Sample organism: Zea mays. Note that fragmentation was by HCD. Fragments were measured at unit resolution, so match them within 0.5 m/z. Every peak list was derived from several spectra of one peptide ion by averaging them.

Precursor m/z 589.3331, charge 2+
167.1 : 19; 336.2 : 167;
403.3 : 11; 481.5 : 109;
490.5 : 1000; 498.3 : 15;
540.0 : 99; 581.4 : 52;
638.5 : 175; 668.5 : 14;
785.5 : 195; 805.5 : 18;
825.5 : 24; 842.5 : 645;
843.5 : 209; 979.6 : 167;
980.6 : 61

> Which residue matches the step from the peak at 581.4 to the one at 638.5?
Delta = 57.1; match: glycine (G) (residue mass 57.0).

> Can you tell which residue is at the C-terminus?
That is arginine (R).

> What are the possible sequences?
VVHGFGHGVLR (confident)

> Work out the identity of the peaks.
581.4 (y5); 638.5 (y6); 785.5 (y7); 842.5 (y8); 979.6 (y9); 490.5 (y9²⁺); 540.0 (y10²⁺); 336.2 (b3); 825.5 (y8-NH3); 843.5 (y8 iso1); 980.6 (y9 iso1)

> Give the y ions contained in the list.
y5, y6, y7, y8, y9 and y10.

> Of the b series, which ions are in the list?
b3.